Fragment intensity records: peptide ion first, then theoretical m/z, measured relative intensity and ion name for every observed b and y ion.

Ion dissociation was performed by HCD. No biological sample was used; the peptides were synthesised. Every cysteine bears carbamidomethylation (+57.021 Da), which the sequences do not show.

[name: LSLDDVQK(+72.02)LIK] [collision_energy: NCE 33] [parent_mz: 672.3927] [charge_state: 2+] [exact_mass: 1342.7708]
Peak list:
147.113, 0.36 = y1; 201.123, 0.61 = b2; 260.197, 0.19 = y2; 314.207, 0.10 = b3; 373.281, 0.16 = y3
573.397, 0.30 = y4; 599.340, 0.07 = b10(2+); 701.456, 0.29 = y5; 771.388, 0.13 = b7; 800.524, 0.21 = y6
915.551, 0.50 = y7; 1030.578, 1.00 = y8; 1143.662, 0.39 = y9; 1230.694, 0.34 = y10

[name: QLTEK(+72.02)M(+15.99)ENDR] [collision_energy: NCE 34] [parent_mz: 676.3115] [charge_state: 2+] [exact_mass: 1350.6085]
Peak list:
175.119, 1.00 = y1; 242.150, 0.47 = b2; 290.146, 0.18 = y2; 343.198, 0.19 = b3; 404.189, 0.27 = y3
440.695, 0.19 = y6(2+); 533.231, 0.63 = y4; 680.267, 0.77 = y5; 880.383, 0.46 = y6; 1009.425, 0.20 = y7
1110.473, 0.93 = y8

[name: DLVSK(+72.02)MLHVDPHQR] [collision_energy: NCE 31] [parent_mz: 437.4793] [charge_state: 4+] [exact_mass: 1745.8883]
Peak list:
175.119, 0.14 = y1; 220.622, 0.18 = y3(2+); 229.118, 0.44 = b2; 269.148, 1.00 = y4(2+); 303.178, 0.13 = y2
326.662, 0.02 = y5(2+); 328.187, 0.05 = b3; 334.514, 0.01 = y8(3+); 376.196, 0.03 = y6(2+); 378.194, 0.01 = y9(3+)
415.219, 0.02 = b4; 440.236, 0.20 = y3; 444.725, 0.13 = y7(2+); 444.900, 0.03 = y10(3+); 473.910, 0.11 = y11(3+)
482.247, 0.01 = b12(3+); 498.763, 0.01 = b8(2+); 501.267, 0.09 = y8(2+); 506.933, 0.06 = y12(3+); 537.289, 0.54 = y4
548.297, 0.01 = b9(2+); 566.788, 0.15 = y9(2+); 605.810, 0.03 = b10(2+); 652.316, 0.11 = y5; 666.846, 0.16 = y10(2+)
710.362, 0.29 = y11(2+); 746.375, 0.01 = b6; 751.385, 0.09 = y6; 759.896, 0.01 = y12(2+); 859.459, 0.01 = b7
888.443, 0.07 = y7; 1001.528, 0.02 = y8; 1132.568, 0.01 = y9

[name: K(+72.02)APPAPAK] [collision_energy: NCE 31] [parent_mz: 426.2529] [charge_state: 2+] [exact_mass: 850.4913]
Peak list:
147.113, 0.13 = y1; 218.150, 0.03 = y2; 272.160, 0.27 = b2; 290.676, 0.32 = y6(2+); 315.203, 0.17 = y3
369.213, 0.07 = b3; 386.240, 0.08 = y4; 466.266, 0.01 = b4; 483.293, 0.15 = y5; 537.303, 0.04 = b5
580.345, 1.00 = y6; 634.356, 0.01 = b6; 651.382, 0.08 = y7; 705.393, 0.01 = b7

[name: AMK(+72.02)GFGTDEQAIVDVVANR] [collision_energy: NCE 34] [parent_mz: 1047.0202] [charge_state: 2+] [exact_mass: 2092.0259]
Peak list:
175.119, 1.00 = y1; 360.199, 0.46 = y3; 403.201, 0.41 = b3; 459.267, 0.35 = y4; 460.222, 0.19 = b4
558.336, 0.51 = y5; 673.363, 0.40 = y6; 772.431, 0.74 = y7; 956.552, 0.41 = y9; 1084.611, 0.31 = y10
1328.680, 0.32 = y12; 1486.750, 0.53 = y14; 1690.839, 0.51 = y16

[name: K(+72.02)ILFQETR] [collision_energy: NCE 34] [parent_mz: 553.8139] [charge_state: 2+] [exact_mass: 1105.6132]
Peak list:
175.119, 0.16 = y1; 267.138, 0.02 = y4(2+); 276.167, 0.12 = y2; 314.207, 0.16 = b2; 397.214, 0.01 = y6(2+)
405.209, 0.05 = y3; 427.292, 0.07 = b3; 533.268, 0.10 = y4; 574.360, 0.01 = b4; 680.336, 0.35 = y5
702.419, 0.02 = b5; 793.420, 1.00 = y6; 831.461, 0.03 = b6; 906.504, 0.16 = y7

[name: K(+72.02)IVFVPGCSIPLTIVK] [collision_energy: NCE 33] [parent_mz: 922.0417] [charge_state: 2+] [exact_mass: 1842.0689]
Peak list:
147.113, 0.27 = y1; 246.181, 0.07 = y2; 314.207, 0.79 = b2; 413.276, 0.89 = b3; 460.313, 0.35 = y4
560.344, 0.20 = b4; 659.413, 0.41 = b5; 670.450, 1.00 = y6; 1484.818, 0.07 = b13

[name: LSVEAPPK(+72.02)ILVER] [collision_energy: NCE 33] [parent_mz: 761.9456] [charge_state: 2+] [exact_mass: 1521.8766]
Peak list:
175.119, 0.04 = y1; 201.123, 0.08 = b2; 300.192, 0.02 = b3; 304.162, 0.02 = y2; 403.230, 0.02 = y3
415.261, 0.01 = y6(2+); 429.234, 0.03 = b4; 463.787, 0.07 = y7(2+); 500.271, 0.01 = b5; 512.313, 0.50 = y8(2+)
516.314, 0.03 = y4; 547.832, 0.02 = y9(2+); 597.324, 0.01 = b6; 629.398, 0.03 = y5; 829.514, 0.02 = y6
926.567, 0.16 = y7; 1007.577, 0.02 = b9; 1023.620, 1.00 = y8; 1094.657, 0.23 = y9; 1223.699, 0.16 = y10
1322.768, 0.03 = y11; 1409.800, 0.02 = y12

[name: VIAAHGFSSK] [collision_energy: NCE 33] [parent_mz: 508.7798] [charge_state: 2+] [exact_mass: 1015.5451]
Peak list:
147.113, 1.00 = y1; 213.160, 0.16 = b2; 234.145, 0.13 = y2; 321.177, 0.27 = y3; 468.245, 0.04 = y4
525.267, 0.06 = y5; 662.326, 0.31 = y6

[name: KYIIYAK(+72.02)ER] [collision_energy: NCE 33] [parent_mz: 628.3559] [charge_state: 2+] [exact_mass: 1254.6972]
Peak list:
175.119, 0.41 = y1; 292.166, 0.13 = b2; 304.162, 0.03 = y2; 405.250, 0.17 = b3; 504.278, 0.05 = y3
518.334, 0.06 = b4; 575.315, 0.22 = y4; 738.378, 0.65 = y5; 851.462, 0.81 = y6; 964.546, 1.00 = y7
1127.609, 0.73 = y8